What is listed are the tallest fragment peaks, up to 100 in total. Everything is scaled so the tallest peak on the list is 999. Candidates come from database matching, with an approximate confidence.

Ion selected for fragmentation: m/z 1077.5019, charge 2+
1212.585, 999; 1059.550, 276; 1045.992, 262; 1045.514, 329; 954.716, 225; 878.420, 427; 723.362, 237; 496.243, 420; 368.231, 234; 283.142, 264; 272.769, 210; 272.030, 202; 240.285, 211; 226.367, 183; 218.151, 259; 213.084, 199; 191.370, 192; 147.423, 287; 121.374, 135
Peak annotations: 218.15 is y2 +AK | 496.24 is y4 +YD | 723.36 is y6 +VQ | 1212.59 is y11 | 283.14 is b3 +GPQ | 878.42 is b8-CH4SO
Matches:
#1 GPQLFHM[+15.9949]DPSGTFVQYDAK (prob. 0.90)
Modifications: oxidation on M7
Molecular formula: C97H140N24O30S
Mass error: +0.2 ppm
Share of listed intensity explained: 47%
Backbone bonds with an ion: 5 of 18
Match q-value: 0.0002
Observed mass: 2152.989 Da

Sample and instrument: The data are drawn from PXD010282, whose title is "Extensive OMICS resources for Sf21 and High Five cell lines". Species listed for the study: Spodoptera frugiperda and Trichoplusia ni. Proteogenomic resource study building genome assemblies and gene predictions for the insect cell lines Sf21 (Spodoptera frugiperda) and High Five (Trichoplusia ni). Deep proteomes of each cell line were acquired to validate predicted genes; there is no experimental treatment. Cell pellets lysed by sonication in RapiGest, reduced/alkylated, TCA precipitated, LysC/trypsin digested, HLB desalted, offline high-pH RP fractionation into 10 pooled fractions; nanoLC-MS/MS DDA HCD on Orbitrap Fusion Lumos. Sample details: strain: High Five; material: cells; extract: tryptic peptides, high pH reversed-phase prefractionated; method: MaxQuant Andromeda peak list, HCD FTMS. The protein sample was treated with trypsin for digestion. Fragment m/z values are singly charged equivalents where a charge could be assigned, and as recorded otherwise.